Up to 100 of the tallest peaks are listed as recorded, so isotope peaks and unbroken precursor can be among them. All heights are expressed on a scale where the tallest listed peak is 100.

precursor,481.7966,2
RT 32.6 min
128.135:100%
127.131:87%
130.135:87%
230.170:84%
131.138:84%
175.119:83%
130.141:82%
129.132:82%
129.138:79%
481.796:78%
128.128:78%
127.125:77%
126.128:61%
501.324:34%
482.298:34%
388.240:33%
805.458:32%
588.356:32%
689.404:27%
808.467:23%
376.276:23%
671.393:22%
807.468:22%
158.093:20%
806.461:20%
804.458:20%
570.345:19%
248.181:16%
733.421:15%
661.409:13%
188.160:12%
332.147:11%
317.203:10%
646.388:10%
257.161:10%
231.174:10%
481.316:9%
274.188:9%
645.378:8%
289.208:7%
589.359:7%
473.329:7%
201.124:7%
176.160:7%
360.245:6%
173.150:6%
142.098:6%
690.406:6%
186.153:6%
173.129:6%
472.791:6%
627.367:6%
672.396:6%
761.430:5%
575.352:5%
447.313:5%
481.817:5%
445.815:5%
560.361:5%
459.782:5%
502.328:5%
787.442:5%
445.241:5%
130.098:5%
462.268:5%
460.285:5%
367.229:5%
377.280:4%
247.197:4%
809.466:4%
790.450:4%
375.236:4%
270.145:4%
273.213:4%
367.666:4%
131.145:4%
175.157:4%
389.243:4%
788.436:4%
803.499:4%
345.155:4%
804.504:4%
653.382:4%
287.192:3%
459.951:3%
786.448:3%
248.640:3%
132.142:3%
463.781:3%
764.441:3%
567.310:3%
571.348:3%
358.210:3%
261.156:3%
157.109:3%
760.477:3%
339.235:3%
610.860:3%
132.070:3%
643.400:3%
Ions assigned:
| m/z | ion |
|---|---|
| 128.135 | reporter |
| 127.131 | reporter |
| 130.135 | reporter |
| 230.170 | intact tag |
| 131.138 | reporter |
| 175.119 | y1 |
| 130.141 | reporter |
| 129.132 | reporter |
| 129.138 | reporter |
| 481.796 | p²⁺ |
| 128.128 | reporter |
| 127.125 | reporter |
| 126.128 | reporter |
| 501.324 | b3 |
| 482.298 | p²⁺ isotope |
| 388.240 | b2 |
| 588.356 | b4 |
| 689.404 | b5 |
| 671.393 | b5-H2O |
| 158.093 | y1-NH3 |
| 570.345 | b4-H2O |
| 661.409 | a5 |
| 317.203 | b1 |
| 646.388 | y6 |
| 257.161 | y2-NH3 |
| 231.174 | intact tag isotope |
| 274.188 | y2 |
| 289.208 | a1 |
| 589.359 | b4 isotope |
| 473.329 | a3 |
| 201.124 | int LS |
| 360.245 | a2 |
| 690.406 | b5 isotope |
| 173.129 | int LS-CO |
| 472.791 | p-H2O²⁺ |
| 672.396 | b5-H2O isotope |
| 575.352 | y5 |
| 560.361 | a4 |
| 502.328 | b3 isotope |
| 445.241 | y4-NH3 |
| 462.268 | y4 |
| 375.236 | y3 |
| 131.145 | reporter |
| 389.243 | b2 isotope |
| 132.142 | reporter isotope |
| 571.348 | b4-H2O isotope |
| 358.210 | y3-NH3 |
| 157.109 | y1-H2O |
Sequences that fit:
1) (+229.16)-SALSTVR (confidence 70%)
2) (+229.16)-SAISTVR (confidence 30%)
These differ only by I and L, which have the same mass.
Measured neutral mass: 961.579 Da

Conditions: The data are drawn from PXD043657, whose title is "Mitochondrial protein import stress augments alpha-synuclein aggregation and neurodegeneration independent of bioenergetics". Sample source (organism): Mus musculus. Sample conditions: material: spinal cord, Triton X-100 insoluble fraction; extract: 0.5% Triton X-100 insoluble fraction. Peptides were generated by digestion with trypsin. Source instrument: Orbitrap Fusion Lumos.